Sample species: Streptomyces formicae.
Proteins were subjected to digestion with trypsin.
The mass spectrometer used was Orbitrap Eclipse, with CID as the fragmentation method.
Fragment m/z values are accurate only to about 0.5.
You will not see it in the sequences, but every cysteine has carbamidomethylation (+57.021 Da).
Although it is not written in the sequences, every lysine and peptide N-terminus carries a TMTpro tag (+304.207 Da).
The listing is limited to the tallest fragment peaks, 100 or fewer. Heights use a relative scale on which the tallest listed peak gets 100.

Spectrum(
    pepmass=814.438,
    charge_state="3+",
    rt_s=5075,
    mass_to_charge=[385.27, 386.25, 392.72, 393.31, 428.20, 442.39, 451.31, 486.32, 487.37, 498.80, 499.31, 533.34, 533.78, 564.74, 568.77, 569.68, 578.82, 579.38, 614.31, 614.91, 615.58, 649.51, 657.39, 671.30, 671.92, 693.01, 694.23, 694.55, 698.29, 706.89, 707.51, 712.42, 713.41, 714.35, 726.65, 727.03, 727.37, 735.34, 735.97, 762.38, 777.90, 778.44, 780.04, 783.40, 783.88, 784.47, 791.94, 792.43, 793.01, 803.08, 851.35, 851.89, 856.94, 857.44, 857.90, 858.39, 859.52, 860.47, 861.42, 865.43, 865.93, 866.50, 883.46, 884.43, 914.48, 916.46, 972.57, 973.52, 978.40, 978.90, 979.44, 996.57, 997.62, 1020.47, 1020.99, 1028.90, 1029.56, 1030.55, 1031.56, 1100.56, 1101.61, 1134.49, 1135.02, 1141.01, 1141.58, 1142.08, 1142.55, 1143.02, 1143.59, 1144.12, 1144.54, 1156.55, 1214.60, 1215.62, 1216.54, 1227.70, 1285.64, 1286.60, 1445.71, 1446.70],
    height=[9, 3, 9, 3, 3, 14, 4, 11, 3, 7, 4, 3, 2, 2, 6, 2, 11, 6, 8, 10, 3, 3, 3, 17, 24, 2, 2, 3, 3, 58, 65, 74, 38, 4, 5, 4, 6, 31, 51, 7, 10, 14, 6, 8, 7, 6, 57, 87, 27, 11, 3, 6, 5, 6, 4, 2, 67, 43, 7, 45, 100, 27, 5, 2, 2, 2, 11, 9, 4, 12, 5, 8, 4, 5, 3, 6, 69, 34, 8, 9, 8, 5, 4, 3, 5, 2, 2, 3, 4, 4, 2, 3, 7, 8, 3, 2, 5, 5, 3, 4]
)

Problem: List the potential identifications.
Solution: HGGIDVLCANAGIFPETPLR
ID confidence: secure, 99%

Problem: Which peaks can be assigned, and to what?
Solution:
385.27 y3
486.32 y4
712.42 y6
859.52 y7
972.57 y8
1029.56 y9
1100.56 y10
1214.60 y11
1285.64 y12
1445.71 y13
780.04 y14²⁺
499.31 b2
392.72 b5²⁺
883.46 b6
996.57 b7
1156.55 b8
578.82 b8²⁺
1227.70 b9
614.31 b9²⁺
671.30 b10²⁺
706.89 b11²⁺
735.34 b12²⁺
791.94 b13²⁺
865.93 b14²⁺
978.90 b16²⁺
442.39 b1 or b6²⁺
386.25 y3 isotope
487.37 y4 isotope
713.41 y6 isotope
860.47 y7 isotope
884.43 b6 isotope
973.52 y8 isotope
997.62 b7 isotope
1030.55 y9 isotope
1286.60 y12 isotope